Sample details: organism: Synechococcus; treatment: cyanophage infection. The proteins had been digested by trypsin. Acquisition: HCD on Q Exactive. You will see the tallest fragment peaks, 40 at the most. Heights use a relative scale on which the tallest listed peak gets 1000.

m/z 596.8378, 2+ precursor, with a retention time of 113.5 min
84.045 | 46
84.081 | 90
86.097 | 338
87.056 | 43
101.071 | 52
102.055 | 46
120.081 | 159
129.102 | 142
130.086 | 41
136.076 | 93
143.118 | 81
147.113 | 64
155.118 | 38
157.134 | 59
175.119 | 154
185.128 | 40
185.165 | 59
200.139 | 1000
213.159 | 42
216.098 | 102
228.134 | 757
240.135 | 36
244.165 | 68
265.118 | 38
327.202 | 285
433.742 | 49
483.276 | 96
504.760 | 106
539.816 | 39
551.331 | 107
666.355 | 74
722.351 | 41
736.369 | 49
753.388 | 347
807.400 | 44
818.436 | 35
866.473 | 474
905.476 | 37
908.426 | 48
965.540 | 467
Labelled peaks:
175.119: y1 +R
551.331: y4 +TFK
666.355: y5 +D
753.388: y6 +S
866.473: y7 +L
433.742: y7²⁺
965.540: y8 +V
483.276: y8²⁺
539.816: y9²⁺ +L
228.134: b2 +[Carbamidomethyl]-GL
327.202: b3 +V
736.369: y6-NH3
87.056: a1
200.139: a2
185.165: internal LV-CO
213.159: internal LV
84.081: imm(K-NH3)
86.097: imm(L/I)
120.081: imm(F)
Interpretation: [Carbamidomethyl]-GLVLSDTFKR [likely, 80%]
Observed mass: 1191.661 Da